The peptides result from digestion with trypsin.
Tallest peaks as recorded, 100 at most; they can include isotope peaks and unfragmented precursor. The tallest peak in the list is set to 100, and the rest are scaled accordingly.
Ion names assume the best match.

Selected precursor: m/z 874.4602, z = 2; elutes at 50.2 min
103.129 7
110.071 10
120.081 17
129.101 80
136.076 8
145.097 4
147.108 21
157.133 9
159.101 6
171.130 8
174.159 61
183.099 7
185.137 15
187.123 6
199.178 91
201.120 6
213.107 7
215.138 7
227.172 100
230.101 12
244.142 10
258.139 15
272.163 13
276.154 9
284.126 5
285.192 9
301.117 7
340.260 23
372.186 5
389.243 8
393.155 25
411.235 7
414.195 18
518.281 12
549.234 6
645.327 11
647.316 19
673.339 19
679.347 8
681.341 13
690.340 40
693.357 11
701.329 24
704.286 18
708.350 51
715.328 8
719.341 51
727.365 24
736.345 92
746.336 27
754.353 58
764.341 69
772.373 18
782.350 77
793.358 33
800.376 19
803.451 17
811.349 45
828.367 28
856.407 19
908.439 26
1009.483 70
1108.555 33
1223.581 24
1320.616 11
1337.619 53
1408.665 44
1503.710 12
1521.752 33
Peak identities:
120.081  Imm-F
129.101  y1-H2O
199.178  a2
227.172  b2
276.154  y2
301.117  int(AND)
340.260  b3
389.243  y3
518.281  y4
647.316  y5
908.439  y7
1009.483  y8
1108.555  y9
1223.581  y10
1320.616  y11-NH3
1337.619  y11
1408.665  y12
1503.710  y13-H2O
1521.752  y13
Peptide: IILANDVTNFEEIEK
Match confidence: secure
Chemical formula: C78H126N18O27; Backbone bonds with an ion: 11 of 14; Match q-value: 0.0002; Neutral mass: 1746.906 Da; Stretches of unproven order: N9-F10, E14-K15